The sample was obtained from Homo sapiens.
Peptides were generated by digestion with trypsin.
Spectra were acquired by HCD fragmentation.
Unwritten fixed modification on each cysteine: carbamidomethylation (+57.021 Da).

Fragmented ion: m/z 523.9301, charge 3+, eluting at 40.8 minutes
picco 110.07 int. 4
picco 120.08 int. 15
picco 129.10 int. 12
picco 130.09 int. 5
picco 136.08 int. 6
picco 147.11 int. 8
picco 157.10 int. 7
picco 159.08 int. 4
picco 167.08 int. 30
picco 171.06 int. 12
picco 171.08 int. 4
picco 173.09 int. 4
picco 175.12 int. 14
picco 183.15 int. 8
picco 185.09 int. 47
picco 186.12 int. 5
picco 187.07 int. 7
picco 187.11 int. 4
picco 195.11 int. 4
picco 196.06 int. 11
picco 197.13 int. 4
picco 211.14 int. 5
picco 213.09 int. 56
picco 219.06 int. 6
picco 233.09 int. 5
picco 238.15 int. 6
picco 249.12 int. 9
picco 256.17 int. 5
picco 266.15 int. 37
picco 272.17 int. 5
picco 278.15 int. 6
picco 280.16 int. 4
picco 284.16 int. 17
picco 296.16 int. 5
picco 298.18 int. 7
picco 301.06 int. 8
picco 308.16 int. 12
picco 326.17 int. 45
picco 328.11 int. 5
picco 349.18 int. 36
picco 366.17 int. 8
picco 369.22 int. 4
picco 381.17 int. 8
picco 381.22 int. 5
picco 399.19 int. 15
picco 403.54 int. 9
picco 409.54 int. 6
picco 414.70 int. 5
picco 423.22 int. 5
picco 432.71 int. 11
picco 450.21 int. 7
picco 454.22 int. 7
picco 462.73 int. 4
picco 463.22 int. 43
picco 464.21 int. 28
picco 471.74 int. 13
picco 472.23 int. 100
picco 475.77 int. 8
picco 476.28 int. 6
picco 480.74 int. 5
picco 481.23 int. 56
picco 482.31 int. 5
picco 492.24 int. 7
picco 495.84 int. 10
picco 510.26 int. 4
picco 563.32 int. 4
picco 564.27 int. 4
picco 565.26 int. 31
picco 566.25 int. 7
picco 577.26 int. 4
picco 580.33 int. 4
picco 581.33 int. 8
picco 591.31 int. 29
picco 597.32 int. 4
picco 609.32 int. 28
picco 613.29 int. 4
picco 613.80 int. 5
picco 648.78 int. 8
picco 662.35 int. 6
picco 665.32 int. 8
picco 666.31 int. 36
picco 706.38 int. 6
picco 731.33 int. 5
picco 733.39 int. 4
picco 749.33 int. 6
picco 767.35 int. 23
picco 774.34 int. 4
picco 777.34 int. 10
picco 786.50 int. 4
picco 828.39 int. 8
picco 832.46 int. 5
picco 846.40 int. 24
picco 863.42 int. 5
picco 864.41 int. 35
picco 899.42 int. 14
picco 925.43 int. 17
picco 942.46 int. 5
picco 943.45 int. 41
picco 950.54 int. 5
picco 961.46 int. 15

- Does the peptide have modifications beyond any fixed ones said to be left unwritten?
  Yes. Modification(s): deamidation on N12.

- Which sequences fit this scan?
    DPLPSVPPTTTN[Deamidated]SSR | 0.99

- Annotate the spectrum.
  175.12 -> y1, 183.15 -> internal PL-CO, 185.09 -> a2, 187.11 -> internal SV, 195.11 -> internal PP, 197.13 -> internal VP, 211.14 -> internal PL, 213.09 -> b2, 266.15 -> internal PSV-H2O, 278.15 -> internal PPT-H2O, 284.16 -> internal PSV, 296.16 -> internal PPT, 298.18 -> a3, 308.16 -> b3-H2O, 326.17 -> b3, 349.18 -> y3, 381.22 -> internal PSVP, 423.22 -> b4, 432.71 -> y8²⁺, 464.21 -> y4, 472.23 -> y9-H2O²⁺, 481.23 -> y9²⁺, 492.24 -> b5-H2O, 510.26 -> b5, 565.26 -> y5, 581.33 -> a6, 591.31 -> b6-H2O, 609.32 -> b6, 613.29 -> internal PPTTTN[Deamidated], 613.80 -> y12-H2O²⁺, 666.31 -> y6, 706.38 -> b7, 767.35 -> y7, 846.40 -> y8-H2O, 864.41 -> y8, 943.45 -> y9-H2O, 961.46 -> y9